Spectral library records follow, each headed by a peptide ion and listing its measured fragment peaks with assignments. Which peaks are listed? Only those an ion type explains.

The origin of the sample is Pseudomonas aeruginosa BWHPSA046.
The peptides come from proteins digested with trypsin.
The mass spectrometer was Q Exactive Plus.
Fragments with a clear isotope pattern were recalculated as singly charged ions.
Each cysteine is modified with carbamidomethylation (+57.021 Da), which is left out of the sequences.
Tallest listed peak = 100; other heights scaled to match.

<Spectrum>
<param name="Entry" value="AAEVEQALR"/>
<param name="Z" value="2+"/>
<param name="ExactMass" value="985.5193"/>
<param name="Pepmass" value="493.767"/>
<Mz>72.081 84.045 86.097 101.072 102.055 115.087 143.082 175.119 183.076 200.103 201.087 272.123 487.301 616.341 715.408 844.452</Mz>
<rel>56.35 18.40 77.25 18.26 34.79 69.73 84.23 46.44 10.66 39.67 16.38 42.80 37.87 100.00 86.08 57.86</rel>
<label>"imm(V)" "imm(E-H2O)" "imm(L/I)" "imm(Q)" "imm(E)" "a2+" "b2+" "y1+" "AE-H2O internal" "QA internal" "AE internal" "b3+" "y4+" "y5+" "y6+" "y7+"</label>
</Spectrum>
Estimated confidence: 99%

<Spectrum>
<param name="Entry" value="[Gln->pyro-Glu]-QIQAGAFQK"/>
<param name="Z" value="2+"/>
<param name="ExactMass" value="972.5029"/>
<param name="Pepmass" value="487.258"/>
<Mz>84.045 84.082 86.097 101.071 120.081 129.066 129.102 147.114 197.128 225.124 258.144 275.170 276.134 353.182 422.241 550.299 621.334</Mz>
<rel>16.41 6.69 100.00 38.87 18.10 6.10 15.16 8.42 35.03 10.41 5.63 7.30 7.53 30.91 9.89 28.86 29.15</rel>
<label>"a1+" "imm(K-NH3)" "imm(L/I)" "imm(Q)" "imm(F)" "AG internal" "y1-H2O+" "y1+" "a2+" "b2+" "y2-NH3+" "y2+" "FQ internal" "b3+" "y3+" "y5+" "y6+"</label>
</Spectrum>
Estimated confidence: 99%